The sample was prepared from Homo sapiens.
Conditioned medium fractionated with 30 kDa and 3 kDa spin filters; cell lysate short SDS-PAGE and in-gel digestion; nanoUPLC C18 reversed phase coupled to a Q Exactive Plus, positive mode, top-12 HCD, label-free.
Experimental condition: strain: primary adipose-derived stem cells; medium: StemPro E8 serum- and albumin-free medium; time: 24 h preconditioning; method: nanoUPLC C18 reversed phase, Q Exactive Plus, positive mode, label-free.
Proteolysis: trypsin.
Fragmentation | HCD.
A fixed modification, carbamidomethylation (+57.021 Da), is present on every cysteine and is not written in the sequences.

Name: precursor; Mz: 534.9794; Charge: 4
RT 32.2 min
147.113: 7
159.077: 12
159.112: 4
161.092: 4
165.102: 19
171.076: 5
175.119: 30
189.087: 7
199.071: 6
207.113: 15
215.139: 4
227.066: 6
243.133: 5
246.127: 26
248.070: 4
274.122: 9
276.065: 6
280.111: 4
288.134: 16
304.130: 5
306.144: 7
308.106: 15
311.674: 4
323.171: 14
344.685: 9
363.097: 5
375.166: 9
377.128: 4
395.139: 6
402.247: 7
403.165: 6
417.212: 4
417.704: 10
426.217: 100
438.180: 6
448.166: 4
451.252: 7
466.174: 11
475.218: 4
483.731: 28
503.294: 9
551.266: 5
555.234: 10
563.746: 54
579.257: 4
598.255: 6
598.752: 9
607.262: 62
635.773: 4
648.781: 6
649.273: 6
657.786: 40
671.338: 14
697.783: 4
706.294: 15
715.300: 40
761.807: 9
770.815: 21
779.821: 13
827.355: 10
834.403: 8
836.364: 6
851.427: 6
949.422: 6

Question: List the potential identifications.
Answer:
1) ASFCLEDTSCDYGYHRR [0.99]

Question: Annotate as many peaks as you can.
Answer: 159.077 b2, 161.092 int(TS-CO), 171.076 int(TS-H2O), 175.119 y1, 189.087 int(TS), 215.139 int(LE-CO), 243.133 int(LE), 246.127 int(CL-CO), 248.070 int(SC), 274.122 int(CL), 276.065 int(CD), 280.111 int(FC-CO), 288.134 b3-H2O, 306.144 b3, 308.106 int(FC), 344.685 y5^2, 363.097 int(SCD), 377.128 int(SFC-H2O), 395.139 int(SFC), 403.165 int(CLE), 417.704 y6-NH3^2, 426.217 y6^2, 438.180 a4, 448.166 b4-H2O, 451.252 y3-NH3, 466.174 b4, 475.218 y7-NH3^2, 483.731 y7^2, 551.266 a5, 555.234 y8-NH3^2, 563.746 y8^2, 579.257 b5, 598.255 y9-H2O^2, 598.752 y9-NH3^2, 607.262 y9^2, 648.781 y10-H2O^2, 649.273 y10-NH3^2, 657.786 y10^2, 671.338 y5-NH3, 706.294 y11-H2O^2, 715.300 y11^2, 770.815 y12-H2O^2, 779.821 y12^2, 827.355 y13-H2O^2, 834.403 y6-NH3, 836.364 y13^2, 851.427 y6, 949.422 y7-NH3

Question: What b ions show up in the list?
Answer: b2, b3, b4 and b5.

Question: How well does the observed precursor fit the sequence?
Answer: Calc. m/z 534.9770, error +4.5 ppm.

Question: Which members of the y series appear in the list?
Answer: y1, y5, y6, y7, y8, y9, y10, y11, y12 and y13.

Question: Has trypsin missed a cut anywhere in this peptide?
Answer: 1 missed: after R16.